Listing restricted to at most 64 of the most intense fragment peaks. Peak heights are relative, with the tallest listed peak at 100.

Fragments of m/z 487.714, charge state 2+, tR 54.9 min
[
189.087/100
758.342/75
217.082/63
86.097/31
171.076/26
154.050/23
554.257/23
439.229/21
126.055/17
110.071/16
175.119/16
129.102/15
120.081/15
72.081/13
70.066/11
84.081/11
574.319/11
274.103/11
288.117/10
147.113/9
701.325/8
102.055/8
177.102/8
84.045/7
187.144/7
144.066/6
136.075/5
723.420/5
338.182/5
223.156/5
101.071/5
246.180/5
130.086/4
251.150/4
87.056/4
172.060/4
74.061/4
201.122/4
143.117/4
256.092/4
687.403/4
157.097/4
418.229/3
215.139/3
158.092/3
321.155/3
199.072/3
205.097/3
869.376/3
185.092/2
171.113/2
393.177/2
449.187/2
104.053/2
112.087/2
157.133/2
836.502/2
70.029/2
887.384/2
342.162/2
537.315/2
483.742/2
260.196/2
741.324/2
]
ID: SEGFDTYR - 0.99
Mods: none
Formula: C42H59N11O16
Calculated mass: 973.4141 Da
Intensity explained: 58%
Cleavages seen: 7 of 7
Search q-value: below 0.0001
Assigned peaks: 74.061 = imm(T); 84.045 = imm(E-H2O); 102.055 = imm(E); 112.087 = imm(R-NH3); 120.081 = imm(F); 136.075 = imm(Y); 158.092 = y1-NH3; 175.119 = y1; 177.102 = int(GF-CO); 189.087 = a2; 199.072 = b2-H2O; 205.097 = int(GF); 217.082 = b2; 256.092 = b3-H2O; 274.103 = b3; 321.155 = y2-NH3; 338.182 = y2; 342.162 = y5-H2O(2+); 439.229 = y3; 554.257 = y4; 701.325 = y5; 741.324 = y6-NH3; 758.342 = y6; 869.376 = y7-H2O; 887.384 = y7

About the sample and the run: Species listed for the study: Homo sapiens and Mus musculus. Digest: trypsin. Measurements were performed with Q Exactive as the instrument.